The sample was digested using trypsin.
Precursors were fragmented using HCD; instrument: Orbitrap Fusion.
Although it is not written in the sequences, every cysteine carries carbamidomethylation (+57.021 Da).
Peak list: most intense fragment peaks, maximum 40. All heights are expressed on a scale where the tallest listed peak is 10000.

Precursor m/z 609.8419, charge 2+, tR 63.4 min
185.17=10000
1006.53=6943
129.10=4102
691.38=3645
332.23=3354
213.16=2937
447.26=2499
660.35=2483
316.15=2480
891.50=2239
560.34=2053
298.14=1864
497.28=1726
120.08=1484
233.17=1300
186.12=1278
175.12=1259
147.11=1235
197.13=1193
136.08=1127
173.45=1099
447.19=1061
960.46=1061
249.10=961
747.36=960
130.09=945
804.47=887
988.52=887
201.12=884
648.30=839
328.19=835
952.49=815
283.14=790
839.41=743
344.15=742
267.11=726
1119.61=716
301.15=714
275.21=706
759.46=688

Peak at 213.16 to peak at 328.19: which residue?
Taking the difference yields 115.03, in agreement with asparagine (N) with deamidation, residue mass 115.03.

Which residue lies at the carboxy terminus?
That is lysine (K).

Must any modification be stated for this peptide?
Yes. What should be reported: deamidation on N3.

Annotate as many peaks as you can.
- 129.10: y1-H2O
- 130.09: y1-NH3
- 147.11: y1
- 185.17: a2
- 186.12: internal GK
- 201.12: internal SI
- 213.16: b2
- 275.21: y2
- 298.14: internal IN(+0.98)S-H2O
- 301.15: internal DGK
- 316.15: internal IN(+0.98)S
- 328.19: b3
- 332.23: y3
- 447.19: internal N(+0.98)SIM
- 447.26: y4
- 560.34: y5
- 691.38: y6
- 804.47: y7
- 891.50: y8
- 988.52: y9-H2O
- 1006.53: y9
- 1119.61: y10

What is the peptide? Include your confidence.
VIN(+0.98)SIMLDGKK
Confidence: very high
Competing matches: nothing close

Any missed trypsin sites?
The peptide has 1, after K10.